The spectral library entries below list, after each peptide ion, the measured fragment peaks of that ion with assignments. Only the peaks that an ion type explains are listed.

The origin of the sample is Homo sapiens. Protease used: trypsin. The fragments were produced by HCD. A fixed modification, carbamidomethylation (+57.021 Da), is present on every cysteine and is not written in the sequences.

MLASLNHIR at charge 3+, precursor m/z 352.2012
```
mz=217.138 int=100 <a2>;
mz=539.308 int=80 <y4>;
mz=104.054 int=78 <imm M>;
mz=739.425 int=69 <y6>;
mz=110.072 int=53 <imm H>;
mz=405.734 int=46 <y7(2+)>;
mz=370.216 int=44 <y6(2+)>;
mz=652.392 int=40 <y5>;
mz=175.120 int=35 <y1>;
mz=425.265 int=33 <y3>;
mz=810.461 int=28 <y7>;
mz=157.134 int=26 <int. LA-CO>;
mz=288.204 int=26 <y2>;
mz=173.130 int=22 <int. SL-CO>;
mz=326.701 int=21 <y5(2+)>;
mz=185.129 int=18 <int. LA>;
mz=522.282 int=16 <y4-NH3>;
mz=254.151 int=15 <int. LAS-H2O>;
mz=361.705 int=12 <y6-NH3(2+)>;
mz=159.077 int=10 <int. AS>;
mz=131.082 int=10 <int. AS-CO>;
mz=270.158 int=10 <y4(2+)>;
mz=361.210 int=10 <y6-H2O(2+)>;
mz=213.136 int=9 <y3(2+)>;
mz=201.125 int=9 <int. SL>;
mz=462.276 int=8 <y8(2+)>;
mz=245.133 int=8 <b2>;
mz=722.398 int=8 <y6-NH3>;
mz=396.729 int=7 <y7-H2O(2+)>;
mz=318.186 int=7 <y5-NH3(2+)>;
mz=252.111 int=6 <int. NH>;
mz=251.151 int=5 <int. HI>;
mz=793.434 int=4 <y7-NH3>;
mz=272.161 int=3 <int. LAS>;
mz=365.196 int=3 <int. LNH>
```
Reliability: very strong

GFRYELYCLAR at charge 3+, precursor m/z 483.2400
```
mz=136.076 int=100 <imm Y>;
mz=120.081 int=58 <imm F>;
mz=653.302 int=56 <b5>;
mz=519.273 int=56 <y4>;
mz=175.119 int=48 <y1>;
mz=766.382 int=33 <b6>;
mz=682.329 int=32 <y5>;
mz=359.240 int=30 <y3>;
mz=177.102 int=12 <a2>;
mz=738.384 int=12 <a6>;
mz=246.154 int=10 <y2>;
mz=133.041 int=8 <imm C(cam)>;
mz=361.196 int=8 <b3>
```
Reliability: strong

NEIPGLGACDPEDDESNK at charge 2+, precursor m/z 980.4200
```
mz=244.092 int=100 <b2>;
mz=1603.653 int=95 <y15>;
mz=933.377 int=89 <y8>;
mz=802.330 int=68 <y15(2+)>;
mz=357.176 int=56 <b3>;
mz=1336.493 int=44 <y12>;
mz=216.098 int=32 <a2>;
mz=226.082 int=20 <b2-H2O>;
mz=147.113 int=17 <y1>;
mz=1208.442 int=14 <y10>;
mz=1279.478 int=10 <y11>;
mz=1048.410 int=6 <y9>;
mz=268.166 int=6 <int. IPG>;
mz=1585.646 int=6 <y15-H2O>;
mz=155.082 int=6 <int. PG>;
mz=1506.596 int=6 <y14>;
mz=592.260 int=6 <y5>;
mz=199.071 int=5 <int. ES-H2O>;
mz=858.868 int=5 <y16(2+)>;
mz=477.231 int=4 <y4>;
mz=325.187 int=4 <int. PGLG>;
mz=348.188 int=4 <y3>;
mz=217.081 int=4 <int. ES>
```
Reliability: very strong